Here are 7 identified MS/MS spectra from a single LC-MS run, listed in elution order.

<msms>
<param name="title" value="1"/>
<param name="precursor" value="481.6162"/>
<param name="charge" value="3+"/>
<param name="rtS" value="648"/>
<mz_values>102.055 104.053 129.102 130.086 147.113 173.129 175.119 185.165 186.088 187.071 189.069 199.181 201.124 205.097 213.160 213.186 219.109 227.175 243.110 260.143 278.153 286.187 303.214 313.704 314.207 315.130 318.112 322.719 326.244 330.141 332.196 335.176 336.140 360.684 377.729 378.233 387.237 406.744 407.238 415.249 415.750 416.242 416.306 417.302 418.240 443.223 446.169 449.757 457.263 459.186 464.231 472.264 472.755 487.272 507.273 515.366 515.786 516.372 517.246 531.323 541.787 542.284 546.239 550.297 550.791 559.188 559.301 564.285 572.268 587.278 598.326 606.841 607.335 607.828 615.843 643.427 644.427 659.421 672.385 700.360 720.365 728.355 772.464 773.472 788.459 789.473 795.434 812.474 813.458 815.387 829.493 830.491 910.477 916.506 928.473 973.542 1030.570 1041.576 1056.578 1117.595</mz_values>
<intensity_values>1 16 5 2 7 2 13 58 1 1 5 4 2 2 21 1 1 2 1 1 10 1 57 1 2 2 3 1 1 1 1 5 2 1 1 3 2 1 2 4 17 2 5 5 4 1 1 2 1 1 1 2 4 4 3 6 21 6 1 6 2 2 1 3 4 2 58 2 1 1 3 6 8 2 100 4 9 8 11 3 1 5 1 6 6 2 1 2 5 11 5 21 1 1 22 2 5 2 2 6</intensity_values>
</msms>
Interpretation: VILSGGQEKIDKR - 99%
Protein: Carboxyl transferase (Amuc_0201, B2UM96)
Neutral mass: 1441.827 Da
Labelled peaks: y1 +R 175.119 | y2 +K 303.214 | y3 +D 418.240 | y4 +I 531.323 | y5 +K 659.421 | y6 +E 788.459 | y8 +GQ 973.542 | y8^2 487.272 | y9 +G 1030.570 | y9^2 515.786 | y10 +S 1117.595 | y10^2 559.301 | y11^2 +L 615.843 | y12^2 +I 672.385 | b2 +VI 213.160 | b3 +L 326.244 | y2-17 286.187 | y7-18^2 449.757 | y9-17^2 507.273 | y10-18^2 550.297 | y10-17^2 550.791 | y11-18^2 606.841 | y11-17^2 607.335 | a2 185.165 | internal LS-28 173.129 | internal GQ 186.088 | internal IL-28 199.181 | internal LS 201.124 | internal IL 227.175 | internal GGQ 243.110 | internal ILS 314.207 | internal GQE 315.130 | internal SGGQ 330.141 | internal GQEK 443.223 | immonium E 102.055

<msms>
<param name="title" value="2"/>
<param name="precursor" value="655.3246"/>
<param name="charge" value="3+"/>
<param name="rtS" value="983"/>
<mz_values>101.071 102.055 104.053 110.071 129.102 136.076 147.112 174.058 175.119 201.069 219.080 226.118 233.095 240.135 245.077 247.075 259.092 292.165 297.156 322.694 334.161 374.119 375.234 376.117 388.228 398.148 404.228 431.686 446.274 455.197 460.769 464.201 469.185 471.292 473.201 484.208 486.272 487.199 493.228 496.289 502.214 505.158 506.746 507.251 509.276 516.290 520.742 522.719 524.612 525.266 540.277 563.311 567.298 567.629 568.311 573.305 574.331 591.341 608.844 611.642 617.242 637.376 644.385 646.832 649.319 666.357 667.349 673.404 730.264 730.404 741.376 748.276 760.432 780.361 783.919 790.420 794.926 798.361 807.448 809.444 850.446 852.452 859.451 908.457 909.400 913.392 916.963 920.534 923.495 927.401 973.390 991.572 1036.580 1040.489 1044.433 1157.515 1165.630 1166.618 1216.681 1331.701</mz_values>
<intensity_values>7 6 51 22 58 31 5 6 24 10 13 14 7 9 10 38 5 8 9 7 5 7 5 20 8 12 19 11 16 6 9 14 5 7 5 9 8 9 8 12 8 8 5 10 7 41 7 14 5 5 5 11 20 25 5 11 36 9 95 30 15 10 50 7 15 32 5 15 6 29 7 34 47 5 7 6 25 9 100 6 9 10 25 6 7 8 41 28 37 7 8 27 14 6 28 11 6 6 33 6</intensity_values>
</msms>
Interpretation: MDEEKDPQAIYKQNVR - 99%
Protein: Uncharacterized protein (Amuc_1365, B2UKR6)
Neutral mass: 1962.952 Da
Labelled peaks: y1 +R 175.119 | y3 +NV 388.228 | y4 +Q 516.290 | y5 +K 644.385 | y5^2 322.694 | y6 +Y 807.448 | y6^2 404.228 | y7 +I 920.534 | y7^2 460.769 | y8 +A 991.572 | y8^2 496.289 | y10 +PQ 1216.681 | y10^2 608.844 | y11 +D 1331.701 | y11^2 666.357 | y12^2 +K 730.404 | y13^2 +E 794.926 | y14^2 +E 859.451 | y14^3 573.305 | y15^2 +D 916.963 | y15^3 611.642 | b2 +MD 247.075 | b3 +E 376.117 | b4 +E 505.158 | b6 +KD 748.276 | b8 +PQ 973.390 | b8^2 487.199 | b9 +A 1044.433 | b9^2 522.719 | b10 +I 1157.515 | y6-17 790.420 | y14-18^2 850.446 | y15-17^2 908.457 | b6-18 730.264 | b13-17^2 780.361 | a2 219.080 | precursor-18^3 649.319 | internal PQ 226.118 | internal DE 245.077 | internal EE 259.092 | internal YK 292.165 | internal PQA 297.156 | internal DEE 374.119 | internal DEEK 502.214 | immonium Q 101.071 | immonium E 102.055 | immonium M 104.053 | immonium Y 136.076

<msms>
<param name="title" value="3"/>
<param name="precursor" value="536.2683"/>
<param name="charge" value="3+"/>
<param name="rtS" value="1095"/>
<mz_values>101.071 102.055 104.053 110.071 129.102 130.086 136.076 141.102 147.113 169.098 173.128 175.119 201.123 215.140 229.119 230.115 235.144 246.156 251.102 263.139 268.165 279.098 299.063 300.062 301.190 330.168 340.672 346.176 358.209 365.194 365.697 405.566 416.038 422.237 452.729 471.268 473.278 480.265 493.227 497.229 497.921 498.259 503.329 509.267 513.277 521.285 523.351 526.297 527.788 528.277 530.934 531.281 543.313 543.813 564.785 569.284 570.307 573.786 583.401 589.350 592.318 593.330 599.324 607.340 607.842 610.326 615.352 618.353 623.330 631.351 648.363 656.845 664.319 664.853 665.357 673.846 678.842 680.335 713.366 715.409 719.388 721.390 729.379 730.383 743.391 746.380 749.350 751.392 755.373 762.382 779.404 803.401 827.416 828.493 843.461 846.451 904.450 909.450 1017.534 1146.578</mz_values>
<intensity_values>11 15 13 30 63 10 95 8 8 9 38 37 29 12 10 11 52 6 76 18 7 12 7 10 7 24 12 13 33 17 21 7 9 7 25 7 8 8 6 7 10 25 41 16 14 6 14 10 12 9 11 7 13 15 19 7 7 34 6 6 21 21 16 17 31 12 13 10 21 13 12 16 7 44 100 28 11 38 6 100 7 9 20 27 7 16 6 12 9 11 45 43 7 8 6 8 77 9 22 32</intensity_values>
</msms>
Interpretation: DYDQARKDAANALR - 99%
Protein: Redoxin domain protein (Amuc_0260, B2UMF4)
Neutral mass: 1605.783 Da
Labelled peaks: y1 +R 175.119 | y4 +NAL 473.278 | y6 +AA 615.352 | y7 +D 730.383 | y7^2 365.697 | y10^2 +ARK 543.313 | y11^2 +Q 607.340 | y12^2 +D 664.853 | y13^2 +Y 746.380 | b2 +DY 279.098 | y7-17 713.366 | a2 251.102 | immonium Q 101.071 | immonium Y 136.076 | y10^2 isotope 543.813

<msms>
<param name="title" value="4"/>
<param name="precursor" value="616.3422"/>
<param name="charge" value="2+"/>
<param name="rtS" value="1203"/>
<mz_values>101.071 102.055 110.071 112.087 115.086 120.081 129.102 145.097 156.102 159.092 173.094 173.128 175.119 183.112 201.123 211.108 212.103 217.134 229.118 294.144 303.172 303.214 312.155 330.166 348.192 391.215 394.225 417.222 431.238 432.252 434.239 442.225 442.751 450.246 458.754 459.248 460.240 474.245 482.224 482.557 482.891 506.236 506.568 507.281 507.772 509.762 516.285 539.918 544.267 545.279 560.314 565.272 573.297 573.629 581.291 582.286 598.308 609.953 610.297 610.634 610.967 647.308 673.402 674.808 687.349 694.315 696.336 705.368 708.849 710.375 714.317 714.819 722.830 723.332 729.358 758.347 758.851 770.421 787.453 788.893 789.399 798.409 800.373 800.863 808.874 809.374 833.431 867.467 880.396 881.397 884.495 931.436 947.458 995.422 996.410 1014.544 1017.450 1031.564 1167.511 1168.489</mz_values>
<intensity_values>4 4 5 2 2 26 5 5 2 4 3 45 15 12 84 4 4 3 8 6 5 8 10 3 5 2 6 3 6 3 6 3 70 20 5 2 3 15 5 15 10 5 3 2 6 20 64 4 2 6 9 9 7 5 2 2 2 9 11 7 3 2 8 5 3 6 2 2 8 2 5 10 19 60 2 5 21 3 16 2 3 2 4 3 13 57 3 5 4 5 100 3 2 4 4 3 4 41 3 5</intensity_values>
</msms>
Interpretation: TVFPNLQEKR - 99%
Protein: Large ribosomal subunit protein bL28 (rpmB, B2URC9)
Neutral mass: 1230.670 Da
Labelled peaks: y1 +R 175.119 | y2 +K 303.214 | y3 +E 432.252 | y4 +Q 560.314 | y5 +L 673.402 | y6^2 +N 394.225 | y7 +P 884.495 | y7^2 442.751 | y8 +F 1031.564 | y8^2 516.285 | b2 +TV 201.123 | b3 +F 348.192 | y6-17 770.421 | y7-17 867.467 | y7-17^2 434.239 | y8-17 1014.544 | y8-18^2 507.281 | y8-17^2 507.772 | b2-18 183.112 | a2 173.128 | internal PN 212.103 | internal PNLQE 582.286 | immonium Q 101.071 | immonium E 102.055 | immonium R-17 112.087 | immonium F 120.081

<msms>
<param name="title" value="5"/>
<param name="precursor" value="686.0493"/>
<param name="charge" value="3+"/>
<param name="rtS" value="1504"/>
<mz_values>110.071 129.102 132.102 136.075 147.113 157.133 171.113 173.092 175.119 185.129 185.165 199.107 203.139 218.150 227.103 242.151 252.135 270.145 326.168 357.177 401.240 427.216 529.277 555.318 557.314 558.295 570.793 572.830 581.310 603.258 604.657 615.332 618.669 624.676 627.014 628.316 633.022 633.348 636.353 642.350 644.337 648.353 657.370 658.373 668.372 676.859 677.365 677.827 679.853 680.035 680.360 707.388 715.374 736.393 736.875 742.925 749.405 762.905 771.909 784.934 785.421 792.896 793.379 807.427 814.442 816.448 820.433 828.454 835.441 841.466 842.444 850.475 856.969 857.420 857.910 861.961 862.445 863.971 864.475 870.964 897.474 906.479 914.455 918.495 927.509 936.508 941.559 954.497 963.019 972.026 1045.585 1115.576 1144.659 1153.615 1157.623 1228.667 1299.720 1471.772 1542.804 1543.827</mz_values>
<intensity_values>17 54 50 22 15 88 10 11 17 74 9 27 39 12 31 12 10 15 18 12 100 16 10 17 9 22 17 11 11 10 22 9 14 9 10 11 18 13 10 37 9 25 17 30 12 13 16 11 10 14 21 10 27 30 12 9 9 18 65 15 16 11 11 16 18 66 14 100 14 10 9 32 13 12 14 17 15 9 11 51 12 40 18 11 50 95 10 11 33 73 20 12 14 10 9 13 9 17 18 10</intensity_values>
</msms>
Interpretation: IAGDGSAKKASELGKEIPTAL - 99%
Protein: Acetolactate synthase (Amuc_1650, B2UM25)
Neutral mass: 2055.126 Da
Labelled peaks: y1 +L 132.102 | y2 +A 203.139 | y4 +PT 401.240 | y9 941.559 | y17^2 850.475 | y19^2 +GD 936.508 | y19^3 624.676 | y20^2 +A 972.026 | y20^3 648.353 | b2 +IA 185.129 | b3 +G 242.151 | b4 +D 357.177 | b9 828.454 | b12 +ASE 1115.576 | b12^2 558.295 | b13 +L 1228.667 | b15^2 +GK 707.388 | b16 +E 1542.804 | b16^2 771.909 | b19^2 +IPT 927.509 | b20^2 +A 963.019 | b16-18^2 762.905 | b19-18^2 918.495 | b20-17^2 954.497 | a2 157.133 | precursor-18^3 680.035 | internal LG 171.113 | internal TA 173.092 | internal PT 199.107 | internal PTA-18 252.135 | internal PTA 270.145

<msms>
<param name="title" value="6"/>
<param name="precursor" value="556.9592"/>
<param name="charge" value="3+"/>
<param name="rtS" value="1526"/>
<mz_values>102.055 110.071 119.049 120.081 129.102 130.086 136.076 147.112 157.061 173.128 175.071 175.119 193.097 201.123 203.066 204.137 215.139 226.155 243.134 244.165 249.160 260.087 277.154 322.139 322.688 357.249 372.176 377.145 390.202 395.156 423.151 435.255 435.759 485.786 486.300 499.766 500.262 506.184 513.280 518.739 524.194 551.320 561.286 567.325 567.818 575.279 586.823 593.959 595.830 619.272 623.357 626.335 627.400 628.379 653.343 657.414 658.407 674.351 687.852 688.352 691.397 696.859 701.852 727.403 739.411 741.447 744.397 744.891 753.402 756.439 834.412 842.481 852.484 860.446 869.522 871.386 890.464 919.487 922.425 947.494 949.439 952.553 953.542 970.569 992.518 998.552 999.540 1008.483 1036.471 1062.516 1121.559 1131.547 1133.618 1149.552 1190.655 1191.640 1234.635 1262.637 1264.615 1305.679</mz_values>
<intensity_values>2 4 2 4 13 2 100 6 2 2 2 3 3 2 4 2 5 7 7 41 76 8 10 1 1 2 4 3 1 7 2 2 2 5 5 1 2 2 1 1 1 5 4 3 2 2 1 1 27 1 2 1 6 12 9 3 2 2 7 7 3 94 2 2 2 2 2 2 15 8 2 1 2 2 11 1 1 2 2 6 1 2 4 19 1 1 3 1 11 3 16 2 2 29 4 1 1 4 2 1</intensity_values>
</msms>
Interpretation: YISDGYTLERNLPK - 99%
Protein: Thioredoxin domain (Amuc_1841, B2UN47)
Neutral mass: 1667.856 Da
Labelled peaks: y1 +K 147.112 | y2 +P 244.165 | y3 +L 357.249 | y5 +RN 627.400 | y6 +E 756.439 | y7 +L 869.522 | y8 +T 970.569 | y8^2 485.786 | y9^2 +Y 567.325 | y10 +G 1190.655 | y10^2 595.830 | y11 +D 1305.679 | y11^2 653.343 | y12^2 +S 696.859 | y13^2 +I 753.402 | b2 +YI 277.154 | y1-18 129.102 | y1-17 130.086 | y2-18 226.155 | y6-17 739.411 | y8-18 952.553 | y8-17 953.542 | y10-18^2 586.823 | y12-18^2 687.852 | y12-17^2 688.352 | y13-18^2 744.397 | y13-17^2 744.891 | a2 249.160 | internal IS-28 173.128 | internal SD-28 175.071 | internal IS 201.123 | internal SD 203.066 | internal TL 215.139 | internal LE 243.134 | internal SDG 260.087 | internal GYT 322.139 | internal SDGY 423.151 | internal LERN 513.280 | immonium E 102.055 | immonium Y 136.076

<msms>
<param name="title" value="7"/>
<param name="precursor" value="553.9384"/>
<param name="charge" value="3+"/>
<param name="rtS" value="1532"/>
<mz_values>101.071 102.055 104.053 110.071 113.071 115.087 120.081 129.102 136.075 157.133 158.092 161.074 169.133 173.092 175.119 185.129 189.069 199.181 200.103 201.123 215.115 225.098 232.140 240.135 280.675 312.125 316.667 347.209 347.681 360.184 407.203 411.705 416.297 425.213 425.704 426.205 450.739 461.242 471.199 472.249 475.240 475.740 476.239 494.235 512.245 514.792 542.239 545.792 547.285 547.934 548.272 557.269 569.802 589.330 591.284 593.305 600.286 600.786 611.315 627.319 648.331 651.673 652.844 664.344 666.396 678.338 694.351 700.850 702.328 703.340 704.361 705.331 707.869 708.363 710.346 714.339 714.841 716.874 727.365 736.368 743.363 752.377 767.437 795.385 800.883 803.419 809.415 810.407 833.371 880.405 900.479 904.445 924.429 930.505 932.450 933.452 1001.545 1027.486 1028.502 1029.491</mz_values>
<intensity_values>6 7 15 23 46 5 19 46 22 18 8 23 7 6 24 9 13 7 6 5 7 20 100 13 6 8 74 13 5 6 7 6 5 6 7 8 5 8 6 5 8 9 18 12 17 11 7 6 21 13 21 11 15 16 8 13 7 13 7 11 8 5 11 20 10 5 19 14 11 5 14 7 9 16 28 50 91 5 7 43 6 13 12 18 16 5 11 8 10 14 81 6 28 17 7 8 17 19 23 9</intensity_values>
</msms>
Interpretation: GMAFDHAYTSYLKR - 99%
Protein: 2,3-bisphosphoglycerate-dependent phosphoglycerate mutase (gpmA, B2UQ72)
Neutral mass: 1658.793 Da
Labelled peaks: y1 +R 175.119 | y3 +LK 416.297 | y5 +SY 666.396 | y6 +T 767.437 | y7 +Y 930.505 | y8 +A 1001.545 | y9^2 +H 569.802 | y10^2 +D 627.319 | y11^2 +F 700.850 | y12^2 +A 736.368 | b2 +GM 189.069 | y1-17 158.092 | y12-18^2 727.365 | a2 161.074 | precursor-18^3 547.934 | immonium M 104.053 | immonium H 110.071 | immonium F 120.081 | immonium Y 136.075 | precursor-18^3 isotope 548.272
Probably co-isolated: SHSISVTAQFEKPVDLETAR (4+, m/z 554.54): b2 225.098 | b4 425.213 | b5 512.245 | y5 589.330 | b6 611.315 | y6 704.361 | y8 900.479

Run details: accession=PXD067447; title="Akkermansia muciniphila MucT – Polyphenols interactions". The sample material stems from Akkermansia muciniphila ATCC BAA-835. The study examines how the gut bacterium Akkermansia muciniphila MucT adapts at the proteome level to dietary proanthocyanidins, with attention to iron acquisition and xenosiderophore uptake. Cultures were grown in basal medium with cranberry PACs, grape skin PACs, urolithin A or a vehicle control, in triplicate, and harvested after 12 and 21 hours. The digestion used trypsin. The peptide ions were fragmented by HCD; the mass spectrometer was Orbitrap Exploris 480.